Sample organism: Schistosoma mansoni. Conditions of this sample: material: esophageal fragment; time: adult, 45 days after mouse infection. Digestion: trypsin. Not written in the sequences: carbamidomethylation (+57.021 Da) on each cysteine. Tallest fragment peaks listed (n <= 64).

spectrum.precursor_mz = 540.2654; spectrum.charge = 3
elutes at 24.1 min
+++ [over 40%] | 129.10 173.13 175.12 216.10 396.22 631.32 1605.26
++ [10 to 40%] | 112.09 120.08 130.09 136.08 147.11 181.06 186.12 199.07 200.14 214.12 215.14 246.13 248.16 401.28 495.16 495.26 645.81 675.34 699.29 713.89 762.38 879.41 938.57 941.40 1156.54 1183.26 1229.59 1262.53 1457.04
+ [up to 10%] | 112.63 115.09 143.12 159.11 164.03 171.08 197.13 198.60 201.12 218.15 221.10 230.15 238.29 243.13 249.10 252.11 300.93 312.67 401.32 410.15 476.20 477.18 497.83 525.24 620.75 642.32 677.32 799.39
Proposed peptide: SQLEGDARPGMTQTK [90%]
PTMs: none | Molecular formula: C65H111N21O25S | Theoretical neutral mass: 1617.7781 Da | Backbone bonds with an ion: 6 of 14 | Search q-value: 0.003 | Protein: Luc7-like protein 3 (C4Q5Y3) | Residues: 171-185 | Organism: Schistosoma mansoni | Precursor neutral mass: 1617.774 Da | Order not shown by the fragments: S1-Q2, E4-D6, A7-R8, P9-Q13
Matched peaks:
112.09 immonium R-NH3
129.10 y1-H2O+
130.09 y1-NH3+
147.11 y1+
199.07 b2-NH3+
216.10 b2+
230.15 y2-H2O+
248.16 y2+
495.26 y9++
645.81 y12++
677.32 b13-H2O++
762.38 y7+